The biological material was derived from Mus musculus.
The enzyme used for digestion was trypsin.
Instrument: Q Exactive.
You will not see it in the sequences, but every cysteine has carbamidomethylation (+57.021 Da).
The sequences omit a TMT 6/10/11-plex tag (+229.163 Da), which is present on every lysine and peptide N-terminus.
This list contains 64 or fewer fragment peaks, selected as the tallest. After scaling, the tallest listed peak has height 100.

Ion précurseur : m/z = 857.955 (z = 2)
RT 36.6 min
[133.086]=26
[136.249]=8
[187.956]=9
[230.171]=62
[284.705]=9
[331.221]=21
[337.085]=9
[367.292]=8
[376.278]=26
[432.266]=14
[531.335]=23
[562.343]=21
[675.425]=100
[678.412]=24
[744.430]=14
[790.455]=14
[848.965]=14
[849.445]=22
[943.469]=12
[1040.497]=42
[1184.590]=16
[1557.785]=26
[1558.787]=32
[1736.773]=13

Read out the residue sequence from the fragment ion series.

The precursor has m/z 857.955 and charge 2+, which gives a neutral mass of 1713.895 Da.

The y ions, taken from the C-terminus, build up from water plus a proton (19.018):
y1 376.278: +357.260 = K(+229.16)
y(n) 562.343: +186.065 = a gap consistent with W, or A + D, or E + G
y(n) 675.425: +113.082 = L/I
y(n) 790.455: +115.030 = perhaps D
y(n) 1184.590: +394.135 = residues not identified by this step
Intact peptide (MH+) less the final y ion: 530.31 = residues not identified by this step

The b-ion series, read from the N-terminus, with a start of 1.007 (one proton):
b1 331.221: +330.214 = T with the terminal +229.16
b2 432.266: +101.045 = T
b3 531.335: +99.069 = V
b4 678.412: +147.077 = F
b(n) 1040.497: +362.085 = residues not identified by this step

b 678.412 plus y 790.455 differs from the neutral mass plus two protons by 247.04 = a gap consistent with C(+57.02) + S

What the steps support is TTVF<gap 247.04><gap 115.030>L<gap 186.065>K; they leave the rest open. Any L could be I.

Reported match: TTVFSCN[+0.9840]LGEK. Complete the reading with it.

247.04 Da is SC[+57.0215], whose residues add up to 247.063.
115.030 Da is N[+0.9840], whose residues add up to 115.027.
186.065 Da is GE, whose residues add up to 186.064.
Peptide mass: 1713.901 Da (calculated).

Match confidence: 99%
Peaks accounted for: y1 376.278, y3 562.343, y4 675.425, y5 790.455, y8 1184.590, b1 331.221, b2 432.266, b3 531.335, b4 678.412, b7 1040.497, precursor-H2O^2 848.965, precursor-NH3^2 849.445, whole tag 230.171